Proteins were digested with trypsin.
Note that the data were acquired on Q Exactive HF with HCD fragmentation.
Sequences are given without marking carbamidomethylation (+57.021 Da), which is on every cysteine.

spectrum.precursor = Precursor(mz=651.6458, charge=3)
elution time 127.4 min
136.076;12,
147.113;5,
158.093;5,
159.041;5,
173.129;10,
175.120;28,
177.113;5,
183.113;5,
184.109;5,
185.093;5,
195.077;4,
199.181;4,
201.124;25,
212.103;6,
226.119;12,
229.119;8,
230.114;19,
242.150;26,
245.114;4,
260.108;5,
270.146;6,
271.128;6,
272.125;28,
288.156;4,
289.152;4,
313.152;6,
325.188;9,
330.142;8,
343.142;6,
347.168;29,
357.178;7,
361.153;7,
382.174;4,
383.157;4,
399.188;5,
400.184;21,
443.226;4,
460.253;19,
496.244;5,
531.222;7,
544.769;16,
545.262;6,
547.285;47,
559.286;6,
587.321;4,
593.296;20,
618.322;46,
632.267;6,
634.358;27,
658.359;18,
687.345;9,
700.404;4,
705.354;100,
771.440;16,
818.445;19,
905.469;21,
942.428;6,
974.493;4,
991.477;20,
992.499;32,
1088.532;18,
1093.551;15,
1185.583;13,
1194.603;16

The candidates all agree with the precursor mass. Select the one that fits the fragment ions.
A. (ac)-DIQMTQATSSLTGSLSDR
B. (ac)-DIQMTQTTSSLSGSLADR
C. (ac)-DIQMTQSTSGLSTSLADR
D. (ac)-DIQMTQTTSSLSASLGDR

Candidate D.

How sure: high
Matched peaks: 158.093 (y1-NH3), 173.129 (int SL-CO), 175.120 (y1), 183.113 (int SL-H2O), 201.124 (int SL), 212.103 (int TQ-H2O), 230.114 (int TQ), 242.150 (int IQ), 260.108 (int QM), 270.146 (int SSL-H2O), 271.128 (b2), 288.156 (int SSL), 330.142 (y3-NH3), 343.142 (int QMT-H2O), 347.168 (y3), 361.153 (int QMT), 399.188 (b3), 443.226 (y4-NH3), 460.253 (y4), 547.285 (y5), 618.322 (y6), 687.345 (y7-H2O), 705.354 (y7), 818.445 (y8), 905.469 (y9), 974.493 (y10-H2O), 992.499 (y10), 1093.551 (y11), 1194.603 (y12)